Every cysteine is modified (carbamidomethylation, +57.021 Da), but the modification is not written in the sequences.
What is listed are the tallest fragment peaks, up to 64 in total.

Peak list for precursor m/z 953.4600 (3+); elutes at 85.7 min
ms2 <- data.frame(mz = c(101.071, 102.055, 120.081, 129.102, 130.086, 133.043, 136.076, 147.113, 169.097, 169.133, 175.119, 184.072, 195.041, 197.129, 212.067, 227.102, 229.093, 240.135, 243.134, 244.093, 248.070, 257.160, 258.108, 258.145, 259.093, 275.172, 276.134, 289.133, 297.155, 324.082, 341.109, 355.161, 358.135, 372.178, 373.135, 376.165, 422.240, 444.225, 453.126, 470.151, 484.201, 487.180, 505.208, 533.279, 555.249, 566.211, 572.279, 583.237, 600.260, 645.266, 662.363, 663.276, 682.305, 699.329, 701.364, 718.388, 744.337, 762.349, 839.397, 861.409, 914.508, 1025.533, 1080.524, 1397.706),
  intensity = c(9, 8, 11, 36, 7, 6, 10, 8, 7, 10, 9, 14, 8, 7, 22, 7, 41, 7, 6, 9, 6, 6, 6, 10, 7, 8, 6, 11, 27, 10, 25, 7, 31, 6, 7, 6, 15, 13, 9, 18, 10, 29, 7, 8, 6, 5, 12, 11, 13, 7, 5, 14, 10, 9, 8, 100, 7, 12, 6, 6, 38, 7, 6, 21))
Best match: NNEELVVSASCKEPEQEPVPAQFQK picked at isotope +1 (confidence 0.90)
Mods: only the fixed ones
Explained intensity: 82%
Backbone bonds with an ion: 11 of 24
From protein: Zinc finger protein 512 (ZNF512, Q96ME7)
Residues: 530-554
Order not shown by the fragments: V7-E13, P14-E17, P18-V19, P20-Q22
Labelled peaks: Q immonium = 101.071 | E immonium = 102.055 | F immonium = 120.081 | y1-H2O = 129.102 | y1-NH3 = 130.086 | C(cam) immonium = 133.043 | y1 = 147.113 | internal PA = 169.097 | internal PV-CO = 169.133 | internal PV = 197.129 | b2-NH3 = 212.067 | internal EP = 227.102 | b2 = 229.093 | internal EL = 243.134 | internal NE = 244.093 | internal SC = 248.070 | y2-H2O = 257.160 | internal EQ = 258.108 | y2-NH3 = 258.145 | internal EE = 259.093 | y2 = 275.172 | internal QF = 276.134 | internal CK = 289.133 | internal PAQ = 297.155 | b3-NH3 = 341.109 | internal PEQ = 355.161 | b3 = 358.135 | internal EEL = 372.178 | internal NEE = 373.135 | internal SCK = 376.165 | y3 = 422.240 | internal PAQF = 444.225 | b4-NH3 = 470.151 | internal EPEQ = 484.201 | b4 = 487.180 | internal SCKE = 505.208 | internal PAQFQ = 572.279 | b5-NH3 = 583.237 | b5 = 600.260 | b6-NH3 = 682.305 | b6 = 699.329 | y6-NH3 = 701.364 | y6 = 718.388 | y8 = 914.508 | y9-H2O = 1025.533 | y12 = 1397.706

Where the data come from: The sample was taken from Homo sapiens. Recorded for this sample: material: peripheral blood mononuclear cells; treatment: inflammatory stimulation plus dexamethasone; extract: nuclear proteins; method: Q Exactive LC-MS/MS. Cleaved with trypsin. Precursors were fragmented using HCD.